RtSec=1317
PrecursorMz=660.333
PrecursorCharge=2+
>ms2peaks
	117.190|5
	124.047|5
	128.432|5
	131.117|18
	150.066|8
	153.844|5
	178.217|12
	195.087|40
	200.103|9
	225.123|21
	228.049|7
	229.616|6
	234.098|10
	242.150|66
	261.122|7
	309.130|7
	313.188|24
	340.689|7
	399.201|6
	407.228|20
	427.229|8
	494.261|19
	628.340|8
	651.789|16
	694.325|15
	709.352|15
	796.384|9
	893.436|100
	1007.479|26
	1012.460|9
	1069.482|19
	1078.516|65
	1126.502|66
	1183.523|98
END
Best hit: LQANPSGGTSPYK
Assignment confidence: 99%
Other candidates: none
Mods: none; Cleavages seen: 7 of 12; Source protein: SprB (sprB, A1E5U5); Precursor neutral mass: 1318.651 Da; Termini: one end was not made by the enzyme; Residues whose order the peaks leave open: L1-Q2, G7-T9, P11-K13
Marked peaks:
200.10	QA internal
225.12	b2-NH3
242.15	b2
261.12	PY internal
313.19	b3
407.23	y3
427.23	b4
494.26	y4
709.35	y7
796.38	y8
893.44	y9
1007.48	y10
1078.52	y11

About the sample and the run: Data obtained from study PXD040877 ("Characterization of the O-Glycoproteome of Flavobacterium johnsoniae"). The origin of the sample is Flavobacterium johnsoniae UW101. Sample conditions: strain: UW101; extract: SDS-PAGE gel bands, trypsin digest. Cleavage enzyme: trypsin. Data were collected on Orbitrap Fusion Lumos.